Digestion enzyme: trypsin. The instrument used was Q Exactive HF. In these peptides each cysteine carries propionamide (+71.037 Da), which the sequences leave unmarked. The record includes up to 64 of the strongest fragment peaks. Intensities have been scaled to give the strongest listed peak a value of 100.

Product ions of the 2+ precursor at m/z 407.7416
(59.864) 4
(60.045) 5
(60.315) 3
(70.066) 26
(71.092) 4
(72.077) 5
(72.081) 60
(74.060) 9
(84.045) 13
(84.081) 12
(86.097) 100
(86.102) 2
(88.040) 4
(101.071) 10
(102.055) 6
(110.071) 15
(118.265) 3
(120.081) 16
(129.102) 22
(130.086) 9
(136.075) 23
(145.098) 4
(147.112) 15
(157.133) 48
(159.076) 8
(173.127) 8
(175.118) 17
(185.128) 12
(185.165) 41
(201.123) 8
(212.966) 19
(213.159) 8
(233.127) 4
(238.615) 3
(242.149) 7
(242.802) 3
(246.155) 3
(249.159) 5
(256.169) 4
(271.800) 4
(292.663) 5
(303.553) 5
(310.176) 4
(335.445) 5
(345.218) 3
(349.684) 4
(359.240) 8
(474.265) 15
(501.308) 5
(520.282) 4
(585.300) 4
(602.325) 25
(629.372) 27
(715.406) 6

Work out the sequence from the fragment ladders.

The precursor m/z of 407.7416 at charge 2+ translates to a neutral mass of 813.469 Da.

The y ions, taken from the C-terminus, build up from water plus a proton (19.018):
y1 175.118: +156.100 = R
y2 246.155: +71.037 = A
y3 359.240: +113.085 = L/I
y4 474.265: +115.025 = D
y5 602.325: +128.060 = Q
y6 715.406: +113.081 = L/I
Interval from the last y ion to the full peptide (MH+): 99.07 = V

The spectrum matches VLQDLAR, whose calculated mass is 813.471 Da. The masses do not tell L from I, so that choice is not read from the ladders.

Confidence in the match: 99%
Labelled peaks: 72.081 imm. V | 84.045 imm. Q-NH3 | 86.097 imm. L/I | 88.040 imm. D | 101.071 imm. Q | 157.133 internal LA-CO | 175.118 y(1) | 185.128 internal LA | 185.165 a(2) | 213.159 b(2) | 242.149 internal LQ | 246.155 y(2) | 292.663 y(5)-H2O²⁺ | 359.240 y(3) | 474.265 y(4) | 585.300 y(5)-NH3 | 602.325 y(5) | 715.406 y(6)